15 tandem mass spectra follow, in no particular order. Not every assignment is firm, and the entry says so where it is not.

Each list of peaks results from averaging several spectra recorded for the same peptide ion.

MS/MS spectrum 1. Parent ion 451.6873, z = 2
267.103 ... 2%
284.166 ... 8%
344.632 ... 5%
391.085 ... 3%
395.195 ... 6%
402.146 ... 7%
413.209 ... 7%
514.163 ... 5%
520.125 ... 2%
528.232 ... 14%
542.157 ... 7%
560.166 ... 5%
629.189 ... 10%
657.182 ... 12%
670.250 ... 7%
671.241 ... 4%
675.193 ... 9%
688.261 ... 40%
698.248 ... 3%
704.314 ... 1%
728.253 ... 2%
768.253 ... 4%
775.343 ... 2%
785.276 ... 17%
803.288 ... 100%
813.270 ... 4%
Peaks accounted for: [(284.17, "y2+ +HK"), (413.21, "y3+ +E"), (528.23, "y4+ +D"), (688.26, "y5+ +C(cam)"), (344.63, "y5++"), (803.29, "y6+ +D"), (402.15, "y6++"), (395.20, "y3-H2O+"), (670.25, "y5-H2O+"), (671.24, "y5-NH3+"), (785.28, "y6-H2O+"), (267.10, "int. EH"), (391.09, "int. DC(cam)D"), (520.13, "int. DC(cam)DE"), (542.16, "int. C(cam)DEH")]
Sequence: VDC(cam)DEHK, probability 99%
Cleavages seen: 5 of 6

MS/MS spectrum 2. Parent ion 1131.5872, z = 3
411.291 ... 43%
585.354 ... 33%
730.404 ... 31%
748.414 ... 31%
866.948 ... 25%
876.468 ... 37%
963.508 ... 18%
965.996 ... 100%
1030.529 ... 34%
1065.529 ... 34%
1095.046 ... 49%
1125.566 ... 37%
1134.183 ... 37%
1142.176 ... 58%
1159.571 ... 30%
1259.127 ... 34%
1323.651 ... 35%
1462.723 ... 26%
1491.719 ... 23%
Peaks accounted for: [(866.95, "y16++"), (966.00, "y18++ +PT"), (1259.13, "y23++"), (1491.72, "y27++"), (1065.53, "y29+++ +LV"), (411.29, "b4+"), (585.35, "b6+ +SS"), (748.41, "b7+ +Y"), (876.47, "b8+ +Q"), (963.51, "b9+ +S"), (1462.72, "b13+"), (730.40, "b7-H2O+"), (1125.57, "parent-H2O+++")]
Sequence: VVLVSSYQSLEEQPTN(deam)GIHDTEPAVEVPLLK, probability 60%

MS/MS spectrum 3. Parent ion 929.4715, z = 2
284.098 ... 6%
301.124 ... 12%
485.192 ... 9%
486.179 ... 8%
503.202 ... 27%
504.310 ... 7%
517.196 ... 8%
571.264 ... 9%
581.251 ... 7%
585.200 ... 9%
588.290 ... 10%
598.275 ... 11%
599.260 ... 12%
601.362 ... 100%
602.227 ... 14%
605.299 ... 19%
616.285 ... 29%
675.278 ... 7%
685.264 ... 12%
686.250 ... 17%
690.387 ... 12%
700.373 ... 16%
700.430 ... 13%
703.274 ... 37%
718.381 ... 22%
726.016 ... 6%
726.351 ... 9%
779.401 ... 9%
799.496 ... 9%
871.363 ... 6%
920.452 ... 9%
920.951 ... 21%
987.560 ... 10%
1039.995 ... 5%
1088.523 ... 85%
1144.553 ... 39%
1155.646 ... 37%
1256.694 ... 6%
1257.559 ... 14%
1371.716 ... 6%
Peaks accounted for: [(504.31, "y4+"), (601.36, "y5+ +P"), (700.43, "y6+ +V"), (799.50, "y7+ +V"), (987.56, "y9+ +GM"), (1155.65, "y11+ +PA"), (1256.69, "y12+ +T"), (1371.72, "y13+ +D"), (779.40, "y14++ +W"), (301.12, "b2+ +WN"), (602.23, "b4+ +WD"), (703.27, "b5+ +T"), (871.36, "b7+ +PA"), (1257.56, "b11+"), (284.10, "b2-NH3+"), (585.20, "b4-NH3+"), (685.26, "b5-H2O+"), (686.25, "b5-NH3+"), (675.28, "a5+"), (920.45, "parent-H2O++"), (920.95, "parent-NH3++"), (517.20, "int. NWDT")]
Sequence: WNWDTPAGMVVPPLFK, probability 99%
Cleavages seen: 9 of 15

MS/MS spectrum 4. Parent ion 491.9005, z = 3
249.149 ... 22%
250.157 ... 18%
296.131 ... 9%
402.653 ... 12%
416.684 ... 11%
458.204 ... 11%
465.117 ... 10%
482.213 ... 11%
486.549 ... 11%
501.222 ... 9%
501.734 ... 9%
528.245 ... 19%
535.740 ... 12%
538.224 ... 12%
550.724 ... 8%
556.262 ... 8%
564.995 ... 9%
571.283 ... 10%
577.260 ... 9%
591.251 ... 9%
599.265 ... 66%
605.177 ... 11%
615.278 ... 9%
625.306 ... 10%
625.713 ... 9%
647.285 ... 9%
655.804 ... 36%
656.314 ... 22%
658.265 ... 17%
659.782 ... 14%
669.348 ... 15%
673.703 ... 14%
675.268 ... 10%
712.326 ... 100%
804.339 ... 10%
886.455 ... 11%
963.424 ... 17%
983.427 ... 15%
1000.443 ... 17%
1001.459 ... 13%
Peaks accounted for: [(528.25, "y4+"), (615.28, "y5+ +S"), (712.33, "y6+ +P"), (963.42, "y8+ +NH"), (482.21, "y8++"), (599.27, "y10++ +SF"), (655.80, "y11++ +L"), (416.68, "y7-NH3++"), (647.29, "y11-NH3++"), (538.22, "int. PSSHE"), (656.31, "y11++ isotope")]
Sequence: YLSFNHPSSHER, probability 99%
Cleavages seen: 6 of 11

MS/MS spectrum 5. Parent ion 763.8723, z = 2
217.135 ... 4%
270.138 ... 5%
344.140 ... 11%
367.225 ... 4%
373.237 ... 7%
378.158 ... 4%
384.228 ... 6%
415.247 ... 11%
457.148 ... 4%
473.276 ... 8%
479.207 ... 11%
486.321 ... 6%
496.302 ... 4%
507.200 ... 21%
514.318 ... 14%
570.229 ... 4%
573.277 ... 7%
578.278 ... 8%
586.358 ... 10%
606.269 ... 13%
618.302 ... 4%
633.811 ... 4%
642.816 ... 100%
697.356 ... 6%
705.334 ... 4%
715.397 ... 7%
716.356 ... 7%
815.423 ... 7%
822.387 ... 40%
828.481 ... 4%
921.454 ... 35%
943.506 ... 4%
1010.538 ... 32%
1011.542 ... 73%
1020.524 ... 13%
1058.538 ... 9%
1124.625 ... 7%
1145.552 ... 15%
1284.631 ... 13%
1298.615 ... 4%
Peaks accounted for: [(618.30, "y6+"), (822.39, "y8+ +GF"), (921.45, "y9+ +V"), (1020.52, "y10+ +V"), (1298.62, "y12+ +DY"), (344.14, "b3+ +VED"), (507.20, "b4+ +Y"), (606.27, "b5+ +V"), (705.33, "b6+ +V"), (479.21, "a4+"), (578.28, "a5+"), (378.16, "int. DYV")]
Sequence: VEDYVVGFDELGGK, probability 90%
Cleavages seen: 6 of 13

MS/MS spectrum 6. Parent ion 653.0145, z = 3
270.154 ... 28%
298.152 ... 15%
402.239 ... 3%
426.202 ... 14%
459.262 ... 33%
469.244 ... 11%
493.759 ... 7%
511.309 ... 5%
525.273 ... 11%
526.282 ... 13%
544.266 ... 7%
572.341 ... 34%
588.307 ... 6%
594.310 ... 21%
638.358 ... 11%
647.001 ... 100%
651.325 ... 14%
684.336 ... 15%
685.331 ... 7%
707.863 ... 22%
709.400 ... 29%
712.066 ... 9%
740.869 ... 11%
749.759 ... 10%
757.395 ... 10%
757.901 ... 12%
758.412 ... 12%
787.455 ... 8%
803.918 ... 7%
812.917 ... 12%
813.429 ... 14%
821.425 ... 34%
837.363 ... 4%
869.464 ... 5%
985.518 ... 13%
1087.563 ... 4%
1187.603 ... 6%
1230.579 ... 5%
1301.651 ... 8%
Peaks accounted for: [(402.24, "y4+"), (459.26, "y5+ +G"), (572.34, "y6+ +I"), (709.40, "y7+ +H"), (985.52, "y9+ +FE"), (1187.60, "y11+ +TT"), (594.31, "y11++"), (1301.65, "y12+ +N"), (651.33, "y12++"), (707.86, "y13++ +I"), (757.40, "y14++ +V"), (821.43, "y15++ +Q"), (812.92, "y15-NH3++"), (869.46, "y16-NH3++"), (298.15, "b2-H2O+"), (426.20, "b3-H2O+"), (525.27, "b4-H2O+"), (638.36, "b5-H2O+"), (1230.58, "b10-H2O+"), (684.34, "b11-H2O++"), (740.87, "b12-H2O++"), (647.00, "parent-H2O+++"), (757.90, "y14++ isotope"), (758.41, "y14++ 2nd isotope"), (813.43, "y15-NH3++ isotope")]
Sequence: W(ox)IQVINTTFEHIGGGLR, probability 99%
Cleavages seen: 10 of 16

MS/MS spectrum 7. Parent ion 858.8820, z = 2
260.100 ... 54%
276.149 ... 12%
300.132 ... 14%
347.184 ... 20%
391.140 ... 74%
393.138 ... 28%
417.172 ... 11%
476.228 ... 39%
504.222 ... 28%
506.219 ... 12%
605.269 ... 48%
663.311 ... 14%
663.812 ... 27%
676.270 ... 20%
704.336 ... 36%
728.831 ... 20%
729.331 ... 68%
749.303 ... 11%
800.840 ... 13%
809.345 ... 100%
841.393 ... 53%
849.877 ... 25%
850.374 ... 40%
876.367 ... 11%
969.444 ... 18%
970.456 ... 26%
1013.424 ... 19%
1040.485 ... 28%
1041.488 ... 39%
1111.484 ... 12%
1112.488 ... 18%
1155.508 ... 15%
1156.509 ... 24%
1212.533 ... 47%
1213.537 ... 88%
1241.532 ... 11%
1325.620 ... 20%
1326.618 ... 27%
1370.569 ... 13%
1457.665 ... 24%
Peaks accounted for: [(276.15, "y2+ +EK"), (347.18, "y3+ +A"), (476.23, "y4+ +E"), (605.27, "y5+ +E"), (704.34, "y6+ +V"), (841.39, "y7+ +H"), (970.46, "y8+ +Q(deam)"), (1041.49, "y9+ +A"), (1156.51, "y10+ +D"), (1213.54, "y11+ +G"), (1326.62, "y12+ +L"), (663.81, "y12++"), (1457.67, "y13+ +M"), (729.33, "y13++"), (809.35, "y14++ +C(cam)"), (260.10, "b2+ +VC(cam)"), (391.14, "b3+ +M"), (504.22, "b4+ +L"), (676.27, "b6+ +GD"), (876.37, "b8+ +AQ(deam)"), (1013.42, "b9+ +H"), (1112.49, "b10+ +V"), (1241.53, "b11+ +E"), (1370.57, "b12+ +E"), (800.84, "y14-NH3++"), (849.88, "parent-H2O++"), (850.37, "parent-NH3++")]
Sequence: VC(cam)MLGDAQ(deam)HVEEAEK, probability 99%
Cleavages seen: 13 of 14

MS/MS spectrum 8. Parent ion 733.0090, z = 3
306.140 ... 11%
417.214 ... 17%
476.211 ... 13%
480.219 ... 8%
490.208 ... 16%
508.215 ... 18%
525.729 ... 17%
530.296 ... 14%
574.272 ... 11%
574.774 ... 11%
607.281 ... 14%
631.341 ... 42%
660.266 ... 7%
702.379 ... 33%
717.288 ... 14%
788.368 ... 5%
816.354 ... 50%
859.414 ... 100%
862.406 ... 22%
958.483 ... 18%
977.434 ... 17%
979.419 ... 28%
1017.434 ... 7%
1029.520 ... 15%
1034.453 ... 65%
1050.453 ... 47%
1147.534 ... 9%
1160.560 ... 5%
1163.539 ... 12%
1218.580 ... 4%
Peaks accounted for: [(417.21, "y3+ +NQR"), (530.30, "y4+ +I"), (631.34, "y5+ +T"), (702.38, "y6+ +A"), (862.41, "y7+ +C(cam)"), (977.43, "y8+ +D"), (1034.45, "y9+ +G"), (1147.53, "y10+ +I"), (574.27, "y10++"), (1218.58, "y11+ +A"), (660.27, "b5+"), (717.29, "b6+ +G"), (816.35, "b7+ +V"), (979.42, "b8+ +Y"), (490.21, "b8++"), (1050.45, "b9+ +A"), (525.73, "b9++"), (1163.54, "b10+ +I"), (480.22, "y8-H2O++"), (1017.43, "y9-NH3+"), (788.37, "a7+"), (574.77, "y10++ isotope")]
Sequence: VREC(cam)DGVYAIGDC(cam)ATINQR, probability 99%
Cleavages seen: 12 of 18

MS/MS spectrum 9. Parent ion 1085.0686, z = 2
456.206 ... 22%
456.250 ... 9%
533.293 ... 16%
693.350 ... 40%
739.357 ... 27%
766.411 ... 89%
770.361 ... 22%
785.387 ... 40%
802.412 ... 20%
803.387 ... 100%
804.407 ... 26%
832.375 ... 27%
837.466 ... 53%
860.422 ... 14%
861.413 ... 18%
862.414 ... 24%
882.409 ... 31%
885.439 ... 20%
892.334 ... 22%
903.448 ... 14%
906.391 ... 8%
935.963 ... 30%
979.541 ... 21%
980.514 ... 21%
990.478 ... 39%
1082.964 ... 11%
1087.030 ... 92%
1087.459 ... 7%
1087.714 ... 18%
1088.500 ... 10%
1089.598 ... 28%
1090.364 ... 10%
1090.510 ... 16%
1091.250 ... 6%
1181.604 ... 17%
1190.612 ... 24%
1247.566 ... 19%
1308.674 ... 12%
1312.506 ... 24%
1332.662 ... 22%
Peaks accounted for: [(456.25, "y4+"), (766.41, "y8+"), (837.47, "y9+ +A"), (979.54, "y11+ +AA"), (802.41, "b7+"), (990.48, "b9+ +ST"), (1190.61, "b11+ +SL"), (1332.66, "b13+ +AA"), (693.35, "b14-H2O++")]
Sequence: VSLTYTHSTSLAAAPAAAPPSR, probability 85%
Cleavages seen: 6 of 21

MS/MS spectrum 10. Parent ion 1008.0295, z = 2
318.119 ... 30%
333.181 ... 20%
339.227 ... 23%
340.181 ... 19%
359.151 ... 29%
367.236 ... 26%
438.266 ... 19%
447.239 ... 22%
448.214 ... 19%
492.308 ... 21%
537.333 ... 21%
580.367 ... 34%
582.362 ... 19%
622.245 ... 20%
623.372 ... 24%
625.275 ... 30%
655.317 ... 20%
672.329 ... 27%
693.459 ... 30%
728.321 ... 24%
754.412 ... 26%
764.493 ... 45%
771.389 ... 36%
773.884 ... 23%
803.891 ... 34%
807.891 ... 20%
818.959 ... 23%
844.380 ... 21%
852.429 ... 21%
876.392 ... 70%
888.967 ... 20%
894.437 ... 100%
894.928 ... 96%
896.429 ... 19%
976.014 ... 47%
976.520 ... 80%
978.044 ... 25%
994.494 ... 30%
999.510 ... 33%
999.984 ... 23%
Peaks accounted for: [(333.18, "y2+ +WK"), (448.21, "y3+ +D"), (876.39, "y7+"), (894.44, "y16++"), (580.37, "b6+"), (693.46, "b7+ +L"), (764.49, "b8+ +A"), (672.33, "y5-H2O+"), (492.31, "b5-NH3+"), (976.01, "parent-CH4SO++"), (999.51, "parent-NH3++"), (537.33, "int. PLAALA"), (894.93, "y16++ isotope"), (976.52, "parent-CH4SO++ isotope")]
Sequence: VKPLAALAM(ox)IDEGELDWK, probability 90%
Cleavages seen: 7 of 17

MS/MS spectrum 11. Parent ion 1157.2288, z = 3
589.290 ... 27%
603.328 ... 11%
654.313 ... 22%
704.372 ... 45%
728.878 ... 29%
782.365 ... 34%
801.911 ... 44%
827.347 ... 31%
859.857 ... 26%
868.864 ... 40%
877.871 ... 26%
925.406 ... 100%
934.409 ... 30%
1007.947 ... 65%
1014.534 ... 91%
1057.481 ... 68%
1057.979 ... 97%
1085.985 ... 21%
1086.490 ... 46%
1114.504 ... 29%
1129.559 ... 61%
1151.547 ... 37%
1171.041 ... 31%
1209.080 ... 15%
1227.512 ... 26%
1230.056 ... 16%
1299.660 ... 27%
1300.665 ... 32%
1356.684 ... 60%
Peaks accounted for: [(603.33, "y5+"), (704.37, "y6+ +T"), (1014.53, "y9+ +PNV"), (1129.56, "y10+ +D"), (1299.66, "y12+ +GL"), (1356.68, "y13+ +G"), (801.91, "y15++ +FV"), (654.31, "b7+"), (782.37, "b8+ +Q"), (1227.51, "b12+"), (1151.55, "parent-NH3+++"), (1300.67, "y12+ isotope")]
Sequence: VPNSQGAQSENDPNNTTIFVGGLDPNVTEDVLK, probability 90%
Cleavages seen: 10 of 32

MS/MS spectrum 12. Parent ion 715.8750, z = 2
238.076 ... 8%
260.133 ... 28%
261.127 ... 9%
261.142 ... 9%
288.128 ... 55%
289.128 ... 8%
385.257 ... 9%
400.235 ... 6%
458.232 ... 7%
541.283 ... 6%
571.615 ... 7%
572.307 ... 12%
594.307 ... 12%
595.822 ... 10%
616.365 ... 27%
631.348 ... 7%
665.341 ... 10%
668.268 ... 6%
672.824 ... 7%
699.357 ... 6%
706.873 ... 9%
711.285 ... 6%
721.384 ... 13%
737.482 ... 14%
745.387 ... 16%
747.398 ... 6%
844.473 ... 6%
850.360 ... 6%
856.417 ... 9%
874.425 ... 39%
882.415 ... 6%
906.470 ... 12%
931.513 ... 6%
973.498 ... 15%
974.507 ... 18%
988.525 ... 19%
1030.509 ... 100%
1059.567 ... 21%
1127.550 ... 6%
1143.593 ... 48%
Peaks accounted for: [(631.35, "y5+"), (745.39, "y6+ +N"), (874.43, "y7+ +E"), (973.50, "y8+ +V"), (1030.51, "y9+ +G"), (1143.59, "y10+ +L"), (572.31, "y10++"), (665.34, "y11++ +W"), (288.13, "b2+ +TW"), (458.23, "b4+ +LG"), (856.42, "y7-H2O+"), (260.13, "a2+"), (289.13, "b2+ isotope")]
Sequence: TWLGVENNAWIK, probability 99%
Cleavages seen: 7 of 11

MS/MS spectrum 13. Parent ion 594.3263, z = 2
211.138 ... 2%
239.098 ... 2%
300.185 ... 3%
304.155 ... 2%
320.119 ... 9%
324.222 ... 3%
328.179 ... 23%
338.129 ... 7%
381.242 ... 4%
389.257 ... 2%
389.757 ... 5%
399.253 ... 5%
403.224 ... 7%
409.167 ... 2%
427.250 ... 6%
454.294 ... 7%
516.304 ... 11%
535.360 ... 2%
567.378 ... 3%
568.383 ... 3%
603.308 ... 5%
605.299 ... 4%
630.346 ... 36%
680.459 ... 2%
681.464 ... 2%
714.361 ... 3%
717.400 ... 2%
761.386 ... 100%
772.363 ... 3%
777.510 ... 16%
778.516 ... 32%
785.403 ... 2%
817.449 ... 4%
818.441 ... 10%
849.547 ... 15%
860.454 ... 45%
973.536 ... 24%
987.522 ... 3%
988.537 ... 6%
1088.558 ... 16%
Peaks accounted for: [(304.16, "y2+ +ER"), (403.22, "y3+ +V"), (516.30, "y4+ +L"), (630.35, "y5+ +N"), (761.39, "y6+ +M"), (860.45, "y7+ +V"), (973.54, "y8+ +L"), (1088.56, "y9+ +D"), (328.18, "b3+ +VDL"), (427.25, "b4+ +V"), (785.40, "b7+ +MNL"), (300.19, "a3+"), (399.25, "a4+")]
Sequence: VDLVMNLVER, probability 99%
Cleavages seen: 8 of 9

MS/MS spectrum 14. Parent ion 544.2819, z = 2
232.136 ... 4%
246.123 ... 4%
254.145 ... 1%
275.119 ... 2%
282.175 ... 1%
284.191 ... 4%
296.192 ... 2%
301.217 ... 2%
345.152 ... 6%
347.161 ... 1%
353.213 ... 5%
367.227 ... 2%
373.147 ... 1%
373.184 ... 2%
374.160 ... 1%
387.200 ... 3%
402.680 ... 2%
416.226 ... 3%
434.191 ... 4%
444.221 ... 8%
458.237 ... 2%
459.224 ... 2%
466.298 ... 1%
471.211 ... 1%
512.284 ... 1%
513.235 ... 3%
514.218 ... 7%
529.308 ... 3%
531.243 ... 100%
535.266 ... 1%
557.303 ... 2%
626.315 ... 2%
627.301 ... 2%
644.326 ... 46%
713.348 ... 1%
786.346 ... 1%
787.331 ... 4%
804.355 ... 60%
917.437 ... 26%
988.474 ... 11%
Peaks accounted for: [(232.14, "y2+ +GR"), (347.16, "y3+ +D"), (434.19, "y4+ +S"), (531.24, "y5+ +P"), (644.33, "y6+ +L"), (804.36, "y7+ +C(cam)"), (402.68, "y7++"), (917.44, "y8+ +L"), (459.22, "y8++"), (988.47, "y9+ +A"), (284.19, "b3+ +VAL"), (444.22, "b4+ +C(cam)"), (557.30, "b5+ +L"), (513.24, "y5-H2O+"), (514.22, "y5-NH3+"), (626.32, "y6-H2O+"), (627.30, "y6-NH3+"), (786.35, "y7-H2O+"), (787.33, "y7-NH3+"), (416.23, "a4+"), (529.31, "a5+"), (535.27, "parent-H2O++"), (345.15, "int. ALC(cam)"), (387.20, "int. LC(cam)L"), (458.24, "int. ALC(cam)L")]
Sequence: VALC(cam)LPSDGR, probability 99%
Cleavages seen: 8 of 9

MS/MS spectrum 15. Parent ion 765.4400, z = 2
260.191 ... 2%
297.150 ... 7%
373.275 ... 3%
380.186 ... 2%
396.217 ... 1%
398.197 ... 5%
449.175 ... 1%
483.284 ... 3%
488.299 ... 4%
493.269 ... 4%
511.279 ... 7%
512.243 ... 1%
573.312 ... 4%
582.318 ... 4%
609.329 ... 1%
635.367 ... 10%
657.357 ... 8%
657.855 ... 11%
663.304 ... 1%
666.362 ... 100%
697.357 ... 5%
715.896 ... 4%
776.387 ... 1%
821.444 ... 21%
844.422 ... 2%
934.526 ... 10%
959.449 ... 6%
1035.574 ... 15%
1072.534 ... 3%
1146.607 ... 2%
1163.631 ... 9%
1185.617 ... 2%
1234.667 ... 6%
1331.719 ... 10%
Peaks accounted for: [(260.19, "y2+ +LK"), (373.28, "y3+ +I"), (488.30, "y4+ +D"), (635.37, "y5+ +F"), (821.44, "y6+ +W"), (934.53, "y7+ +L"), (1035.57, "y8+ +T"), (1163.63, "y9+ +Q"), (582.32, "y9++"), (1234.67, "y10+ +A"), (1331.72, "y11+ +P"), (666.36, "y11++"), (715.90, "y12++ +V"), (1146.61, "y9-NH3+"), (573.31, "y9-H2O++"), (609.33, "y10-NH3++"), (657.36, "y11-H2O++"), (657.86, "y11-NH3++"), (297.15, "int. PAQ"), (396.22, "int. VPAQ"), (398.20, "int. PAQT"), (449.18, "int. WFD"), (511.28, "int. PAQTL"), (697.36, "int. PAQTLW")]
Sequence: VVPAQTLWFDILK, probability 99%
Cleavages seen: 11 of 12

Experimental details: The sample derives from Zea mays. Tandem mass spectra were obtained by CID.